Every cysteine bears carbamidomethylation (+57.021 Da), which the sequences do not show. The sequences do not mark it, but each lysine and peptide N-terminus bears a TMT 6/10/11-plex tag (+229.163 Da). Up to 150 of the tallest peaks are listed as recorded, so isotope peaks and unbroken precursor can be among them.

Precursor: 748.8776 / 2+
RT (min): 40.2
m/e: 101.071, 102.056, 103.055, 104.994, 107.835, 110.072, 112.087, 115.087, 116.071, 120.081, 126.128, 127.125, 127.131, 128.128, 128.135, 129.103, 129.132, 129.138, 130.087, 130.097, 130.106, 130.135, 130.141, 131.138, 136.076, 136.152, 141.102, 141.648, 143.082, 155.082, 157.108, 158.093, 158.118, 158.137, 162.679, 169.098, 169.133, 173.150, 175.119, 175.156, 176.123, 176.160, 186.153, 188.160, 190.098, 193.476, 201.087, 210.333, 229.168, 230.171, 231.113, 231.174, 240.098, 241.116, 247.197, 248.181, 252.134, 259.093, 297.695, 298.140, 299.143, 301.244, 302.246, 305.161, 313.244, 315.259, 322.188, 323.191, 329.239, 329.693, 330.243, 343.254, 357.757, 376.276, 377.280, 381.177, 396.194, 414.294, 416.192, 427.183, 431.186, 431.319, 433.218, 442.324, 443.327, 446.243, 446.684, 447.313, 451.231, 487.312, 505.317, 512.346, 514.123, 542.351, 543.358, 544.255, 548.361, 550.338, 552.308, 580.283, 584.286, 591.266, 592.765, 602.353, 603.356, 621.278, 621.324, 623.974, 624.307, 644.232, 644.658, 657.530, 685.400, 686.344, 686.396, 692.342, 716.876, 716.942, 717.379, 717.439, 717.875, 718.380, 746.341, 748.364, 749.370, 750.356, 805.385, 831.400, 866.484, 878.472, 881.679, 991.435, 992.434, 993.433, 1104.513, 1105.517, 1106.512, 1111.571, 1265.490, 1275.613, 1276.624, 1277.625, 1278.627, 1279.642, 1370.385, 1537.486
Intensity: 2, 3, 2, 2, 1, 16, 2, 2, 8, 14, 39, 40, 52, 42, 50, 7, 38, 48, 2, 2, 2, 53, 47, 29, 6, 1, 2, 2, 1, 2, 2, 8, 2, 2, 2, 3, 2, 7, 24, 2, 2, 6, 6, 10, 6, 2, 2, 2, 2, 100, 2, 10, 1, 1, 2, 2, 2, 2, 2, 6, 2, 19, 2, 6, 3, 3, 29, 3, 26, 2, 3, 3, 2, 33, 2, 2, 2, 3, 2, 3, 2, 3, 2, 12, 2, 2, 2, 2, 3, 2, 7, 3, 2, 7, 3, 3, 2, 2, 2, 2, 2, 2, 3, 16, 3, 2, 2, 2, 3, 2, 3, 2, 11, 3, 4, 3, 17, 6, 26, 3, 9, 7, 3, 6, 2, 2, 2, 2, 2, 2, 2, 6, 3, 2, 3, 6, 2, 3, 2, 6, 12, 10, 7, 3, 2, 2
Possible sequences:
  VLCM(ox)PAEEFR (prob. 99%)
PTMs: oxidation on M4; Calculated mass: 1495.7366 Da; Matched intensity: 70%; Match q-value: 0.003; Protein: N-lysine methyltransferase SETD6 (Setd6, Q9CWY3); Position in protein: 373-382; Neutral mass: 1495.741 Da; Residues whose order the peaks leave open: M4-E7
Fragment matches: 230.171 intact tag, 130.135 reporter, 127.131 reporter, 128.135 reporter, 129.138 reporter, 130.141 reporter, 128.128 reporter, 127.125 reporter, 126.128 reporter, 129.132 reporter, 131.138 reporter, 322.188 y(2), 329.239 b(1), 717.379 prec-CH4SO++ M+1, 175.119 y(1), 301.244 a(1), 716.876 prec-CH4SO++, 602.353 b(3), 120.081 Imm-F, 442.324 b(2), 231.174 intact tag M+1, 717.875 prec-CH4SO++ M+2, 158.093 y(1)-NH3, 718.380 prec-CH4SO++ M+3, 305.161 y(2)-NH3, 298.140 int. PAE, 991.435 y(8)-CH4SO, 451.231 y(3), 330.243 b(1) M+1, 323.191 y(2) M+1, 603.356 b(3) M+1, 1111.571 b(8)-CH4SO, 1104.513 y(9)-CH4SO, 102.056 Imm-E, 992.434 y(8)-CH4SO M+1, 427.183 int. PAEE, 993.433 y(8)-CH4SO M+2, 443.327 b(2) M+1, 299.143 int. PAE M+1, 302.246 a(1) M+1, 831.400 y(7)-CH4SO, 112.087 Imm-R-NH3, 176.123 y(1) M+1, 157.108 y(1)-H2O, 433.218 y(3)-H2O

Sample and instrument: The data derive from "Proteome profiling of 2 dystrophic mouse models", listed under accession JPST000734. The sample was taken from Mus musculus. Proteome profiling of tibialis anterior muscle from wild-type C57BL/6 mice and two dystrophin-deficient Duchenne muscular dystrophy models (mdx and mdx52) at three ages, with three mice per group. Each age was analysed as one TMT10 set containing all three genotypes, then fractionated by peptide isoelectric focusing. Sample details: strain: C57BL/6 background; material: tibialis anterior muscle; health: mixed: healthy and Duchenne muscular dystrophy models; time: 80 weeks of age; multiplexed genotypes: wild type, mdx, mdx52 (3 mice each); fraction: IEF fraction 53. Proteolysis: trypsin. Mass spectrometer Q Exactive, fragmentation HCD.